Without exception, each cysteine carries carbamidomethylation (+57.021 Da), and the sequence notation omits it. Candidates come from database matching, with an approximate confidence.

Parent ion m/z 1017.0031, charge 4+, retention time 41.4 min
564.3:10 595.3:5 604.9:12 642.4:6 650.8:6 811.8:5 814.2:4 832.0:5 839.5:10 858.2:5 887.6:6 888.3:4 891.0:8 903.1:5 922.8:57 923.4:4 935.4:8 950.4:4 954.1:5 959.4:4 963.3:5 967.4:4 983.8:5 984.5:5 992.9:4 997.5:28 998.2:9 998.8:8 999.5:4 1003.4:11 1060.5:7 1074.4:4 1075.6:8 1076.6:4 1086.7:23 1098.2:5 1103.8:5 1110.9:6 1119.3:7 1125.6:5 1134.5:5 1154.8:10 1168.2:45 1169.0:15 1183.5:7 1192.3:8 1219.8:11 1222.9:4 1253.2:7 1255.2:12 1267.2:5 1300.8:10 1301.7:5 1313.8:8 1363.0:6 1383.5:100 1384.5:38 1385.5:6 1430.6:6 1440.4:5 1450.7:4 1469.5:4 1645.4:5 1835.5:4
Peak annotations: 983.8 = y9 | 604.9 = y11^2 +KP | 1119.3 = y19^2 | 1154.8 = y20^2 +A | 1383.5 = y24^2 | 922.8 = y24^3 | 1168.2 = y31^3 | 564.3 = b5 | 887.6 = b8 +PPE | 1300.8 = b12 | 1301.7 = b12+i
Interpretation: KVQHAPPEMGPQPCAEASWQFFMSDKPLHLSVSLSK - tentative

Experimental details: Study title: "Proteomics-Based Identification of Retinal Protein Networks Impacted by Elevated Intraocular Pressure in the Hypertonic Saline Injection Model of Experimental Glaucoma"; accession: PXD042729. The sample was prepared from Rattus norvegicus. Cleaved with trypsin. Acquired on LTQ Orbitrap Velos. Low-resolution MS/MS; allow 0.5 m/z on fragment masses.